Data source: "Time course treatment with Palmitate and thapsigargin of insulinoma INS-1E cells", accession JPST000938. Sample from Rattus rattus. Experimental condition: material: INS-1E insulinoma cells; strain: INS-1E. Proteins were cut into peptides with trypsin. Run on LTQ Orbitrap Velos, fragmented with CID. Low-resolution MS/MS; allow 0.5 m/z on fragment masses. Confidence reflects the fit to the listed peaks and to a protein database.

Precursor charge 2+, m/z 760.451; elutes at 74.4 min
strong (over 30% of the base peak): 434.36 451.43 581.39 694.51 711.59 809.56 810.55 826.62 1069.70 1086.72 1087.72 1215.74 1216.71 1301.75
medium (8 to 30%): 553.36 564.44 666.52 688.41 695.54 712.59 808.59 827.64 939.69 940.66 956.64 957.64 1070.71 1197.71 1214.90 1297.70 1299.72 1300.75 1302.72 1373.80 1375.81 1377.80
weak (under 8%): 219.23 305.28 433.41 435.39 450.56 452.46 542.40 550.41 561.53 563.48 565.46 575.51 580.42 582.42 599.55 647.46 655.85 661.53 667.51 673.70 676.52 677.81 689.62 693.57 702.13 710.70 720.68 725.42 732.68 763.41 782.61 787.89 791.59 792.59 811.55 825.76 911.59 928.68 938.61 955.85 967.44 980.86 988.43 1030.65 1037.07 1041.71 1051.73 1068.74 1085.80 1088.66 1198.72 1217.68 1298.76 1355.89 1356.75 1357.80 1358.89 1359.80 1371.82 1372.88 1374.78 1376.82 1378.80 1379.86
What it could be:
- (itraq8)-EFIDFLK(itraq8) (0.99)
Formula: C59[13C]14H114N14[15N]2O18
Calculated mass: 1518.8907 Da
Explained intensity: 59%
Residues the ladder does not order: none
Ions assigned:
m/z 451.43: y1
m/z 564.44: y2
m/z 711.59: y3
m/z 826.62: y4
m/z 939.69: y5
m/z 1086.72: y6
m/z 434.36: b1
m/z 581.39: b2
m/z 694.51: b3
m/z 809.56: b4
m/z 956.64: b5
m/z 1069.70: b6
m/z 433.41: y1-H2O
m/z 693.57: y3-H2O
m/z 808.59: y4-H2O
m/z 1068.74: y6-H2O
m/z 563.48: b2-H2O
m/z 676.52: b3-H2O
m/z 791.59: b4-H2O
m/z 938.61: b5-H2O
m/z 1051.73: b6-H2O
m/z 553.36: a2
m/z 666.52: a3
m/z 1041.71: a6
m/z 435.39: b1 M+1
m/z 452.46: y1 M+1
m/z 565.46: y2 M+1
m/z 582.42: b2 M+1
m/z 695.54: b3 M+1
m/z 712.59: y3 M+1
m/z 810.55: b4 M+1
m/z 827.64: y4 M+1
m/z 940.66: y5 M+1
m/z 957.64: b5 M+1
m/z 1070.71: b6 M+1
m/z 1087.72: y6 M+1